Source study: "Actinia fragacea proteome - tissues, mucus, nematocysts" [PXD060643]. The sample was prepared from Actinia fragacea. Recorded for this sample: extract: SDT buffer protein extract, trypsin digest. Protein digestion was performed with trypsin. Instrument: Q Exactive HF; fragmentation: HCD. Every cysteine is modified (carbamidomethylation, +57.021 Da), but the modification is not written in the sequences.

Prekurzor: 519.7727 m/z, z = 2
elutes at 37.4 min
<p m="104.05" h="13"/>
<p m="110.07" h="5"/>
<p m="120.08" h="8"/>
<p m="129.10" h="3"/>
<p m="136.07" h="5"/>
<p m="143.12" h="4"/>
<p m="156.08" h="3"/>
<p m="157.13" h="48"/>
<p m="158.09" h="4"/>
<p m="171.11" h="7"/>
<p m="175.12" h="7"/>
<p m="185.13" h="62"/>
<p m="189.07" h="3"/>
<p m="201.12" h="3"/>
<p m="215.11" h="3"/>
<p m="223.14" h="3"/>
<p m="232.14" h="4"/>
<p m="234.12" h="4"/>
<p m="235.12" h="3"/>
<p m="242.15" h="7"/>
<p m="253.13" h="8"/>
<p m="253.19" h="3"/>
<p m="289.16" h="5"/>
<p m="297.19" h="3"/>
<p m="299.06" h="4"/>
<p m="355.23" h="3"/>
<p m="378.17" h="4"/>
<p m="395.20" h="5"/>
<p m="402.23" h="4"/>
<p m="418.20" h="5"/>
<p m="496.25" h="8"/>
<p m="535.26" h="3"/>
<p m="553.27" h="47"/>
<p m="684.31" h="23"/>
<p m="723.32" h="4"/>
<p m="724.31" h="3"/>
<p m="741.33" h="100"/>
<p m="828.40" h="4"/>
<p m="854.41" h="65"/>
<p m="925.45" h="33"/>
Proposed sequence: IALGMGTYGR (confidence 99%)
Mass error: -1.9 ppm
Explained intensity: 87%
Backbone bonds with an ion: 9 of 9
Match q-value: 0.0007
Observed mass: 1037.531 Da
Order not shown by the fragments: none
Matched peaks: 175.12 (y1), 232.14 (y2), 395.20 (y3), 496.25 (y4), 553.27 (y5), 684.31 (y6), 741.33 (y7), 854.41 (y8), 925.45 (y9), 185.13 (b2), 355.23 (b4), 158.09 (y1-NH3), 215.11 (y2-NH3), 378.17 (y3-NH3), 535.26 (y5-H2O), 723.32 (y7-H2O), 724.31 (y7-NH3), 157.13 (a2), 143.12 (internal LG-CO), 171.11 (internal LG), 189.07 (internal GM), 242.15 (internal ALG), 104.05 (immonium M), 136.07 (immonium Y)